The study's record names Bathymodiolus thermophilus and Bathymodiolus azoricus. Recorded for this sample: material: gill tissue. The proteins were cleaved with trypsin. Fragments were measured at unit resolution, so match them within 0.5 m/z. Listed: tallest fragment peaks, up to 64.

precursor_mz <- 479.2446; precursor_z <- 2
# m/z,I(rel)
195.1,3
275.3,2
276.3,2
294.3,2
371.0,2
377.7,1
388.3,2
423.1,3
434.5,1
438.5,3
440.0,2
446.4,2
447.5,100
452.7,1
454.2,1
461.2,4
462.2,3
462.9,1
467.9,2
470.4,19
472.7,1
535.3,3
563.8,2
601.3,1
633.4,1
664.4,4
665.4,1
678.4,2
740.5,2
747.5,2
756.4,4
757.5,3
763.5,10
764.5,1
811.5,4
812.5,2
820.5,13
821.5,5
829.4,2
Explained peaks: 535.3 -> y5 | 664.4 -> y6 | 763.5 -> y7 | 820.5 -> y8 | 195.1 -> b2 | 294.3 -> b3 | 811.5 -> b8 | 470.4 -> precursor-H2O++ | 764.5 -> y7 iso1 | 812.5 -> b8 iso1 | 821.5 -> y8 iso1
Suggested sequence: HGVEM[Oxidation]IGAK
Certainty: 0.99
Mods: oxidation on M5
Precursor error: -0.3 ppm
Backbone bonds with an ion: 5 of 8
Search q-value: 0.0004
Residues the ladder does not order: M5-A8